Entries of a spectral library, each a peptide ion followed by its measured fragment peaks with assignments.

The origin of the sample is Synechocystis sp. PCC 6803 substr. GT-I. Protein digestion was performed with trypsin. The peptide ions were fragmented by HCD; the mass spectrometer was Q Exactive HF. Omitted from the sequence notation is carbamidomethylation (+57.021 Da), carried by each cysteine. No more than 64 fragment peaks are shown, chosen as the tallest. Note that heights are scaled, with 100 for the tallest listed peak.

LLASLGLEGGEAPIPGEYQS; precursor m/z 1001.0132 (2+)
[155.081,3%] <int PG>
[181.097,2%]
[210.026,2%]
[211.319,2%]
[216.098,9%] <y2-H2O>
[217.082,6%] <y2-NH3>
[221.129,3%]
[227.176,2%] <b2>
[234.109,6%] <y2>
[256.129,2%]
[275.103,2%]
[284.124,22%] <int PGE>
[292.129,11%] <int YQ>
[350.134,2%] <int GEY>
[364.151,3%]
[387.187,2%]
[395.155,3%]
[397.172,5%] <y3>
[419.193,7%]
[447.188,17%] <int PGEY>
[464.214,6%]
[466.302,2%]
[488.283,2%]
[537.341,2%] <b6-H2O>
[547.252,2%]
[555.351,3%] <b6>
[557.233,2%]
[558.218,3%]
[575.246,24%] <int PGEYQ>
[579.386,2%]
[614.276,2%]
[650.423,2%] <b7-H2O>
[662.278,8%] <y6-H2O>
[663.265,6%] <y6-NH3>
[668.437,3%] <b7>
[680.289,100%] <y6>
[684.394,2%]
[700.436,2%]
[779.466,2%] <b8-H2O>
[796.381,3%]
[797.477,4%] <b8>
[814.397,3%]
[824.416,2%]
[829.478,3%]
[885.435,2%]
[890.425,6%] <y8>
[909.469,2%]
[927.478,2%]
[937.425,2%]
[942.567,2%]
[961.463,3%] <y9>
[998.519,3%]
[1022.552,4%] <b11-H2O>
[1040.562,6%] <b11>
[1092.577,4%]
[1093.587,6%] <b12-H2O>
[1111.600,9%] <b12>
[1179.607,2%]
[1185.650,2%]
[1208.653,3%] <b13>
[1303.726,2%] <b14-H2O>
[1321.737,6%] <b14>
[1385.727,2%]
[1655.841,2%]
Confidence in the match: 99%

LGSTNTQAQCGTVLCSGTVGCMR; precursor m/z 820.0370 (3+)
[175.119,8%] <y1>
[218.060,5%] <int CG>
[274.122,8%] <int LC>
[301.096,17%] <int CGT-H2O>
[306.159,6%] <y2>
[319.107,7%] <int CGT>
[388.128,6%]
[425.189,4%] <y8-H2O²⁺>
[429.156,5%]
[447.231,9%]
[466.190,9%] <y3>
[473.237,5%] <b5>
[500.192,5%]
[505.204,6%] <y9-H2O²⁺>
[514.209,6%] <y9²⁺>
[523.211,56%] <y4>
[525.208,4%]
[531.235,5%]
[556.272,4%] <b6-H2O>
[570.750,4%] <y10²⁺>
[574.284,4%] <b6>
[587.268,4%]
[592.262,5%]
[592.755,7%]
[601.267,12%]
[610.273,8%]
[616.306,9%]
[622.280,23%] <y5>
[636.804,6%]
[642.289,4%]
[650.802,11%]
[667.307,4%]
[684.331,6%] <b7-H2O>
[685.320,6%] <b7-NH3>
[702.342,11%] <b7>
[723.327,19%] <y6>
[744.364,4%]
[755.369,4%] <b8-H2O>
[756.355,5%] <b8-NH3>
[762.339,5%] <y7-H2O>
[773.379,8%] <b8>
[780.349,50%] <y7>
[849.371,12%] <y8-H2O>
[857.447,7%]
[867.381,81%] <y8>
[883.427,6%] <b9-H2O>
[884.415,9%] <b9-NH3>
[901.438,15%] <b9>
[918.387,7%]
[1009.401,12%] <y9-H2O>
[1027.412,100%] <y9>
[1061.469,4%] <b10>
[1118.489,5%] <b11>
[1122.482,8%] <y10-H2O>
[1140.496,62%] <y10>
[1184.506,6%]
[1201.527,35%] <b12-H2O>
[1219.538,12%] <b12>
[1239.563,11%] <y11>
[1283.579,4%]
[1300.596,10%] <b13-H2O>
[1318.606,9%] <b13>
[1397.640,4%] <y13>
[1431.688,4%] <b14>
Confidence in the match: 99%

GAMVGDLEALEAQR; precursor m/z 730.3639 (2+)
[101.071,3%] <a2>
[104.053,48%] <imm. M>
[120.081,3%]
[129.066,2%] <b2>
[129.102,3%]
[136.076,3%]
[155.082,4%]
[169.134,15%]
[175.119,13%] <y1>
[185.092,3%]
[197.129,7%]
[201.124,2%]
[203.105,2%]
[203.121,14%] <int MV-CO>
[215.085,22%]
[215.139,3%] <int LE-CO>
[226.118,2%]
[228.134,3%]
[231.116,5%] <int MV>
[243.134,3%] <int LE>
[254.150,4%]
[260.107,54%] <b3>
[268.166,4%]
[272.124,6%] <int VGD>
[298.176,6%]
[303.177,4%] <y2>
[316.186,3%]
[317.128,3%]
[331.180,10%] <a4>
[339.239,6%]
[359.175,7%] <b4>
[367.233,3%]
[374.215,15%] <y3>
[387.224,5%]
[403.165,3%] <int MVGD>
[417.213,3%]
[489.303,4%]
[502.303,3%]
[503.258,18%] <y4>
[513.214,3%] <b6-H2O>
[550.280,6%]
[596.793,2%]
[604.331,7%]
[616.342,15%] <y5>
[645.360,3%]
[675.367,5%]
[687.379,33%] <y6>
[698.395,18%]
[721.362,3%] <precursor-H2O²⁺>
[765.369,3%]
[774.437,8%]
[811.478,6%]
[816.421,36%] <y7>
[873.505,3%]
[880.399,6%]
[929.505,25%] <y8>
[974.542,17%]
[1044.533,20%] <y9>
[1073.610,7%]
[1084.533,3%] <y10-NH3>
[1093.589,14%]
[1101.554,100%] <y10>
[1144.647,4%]
[1200.623,20%] <y11>
Confidence in the match: 99%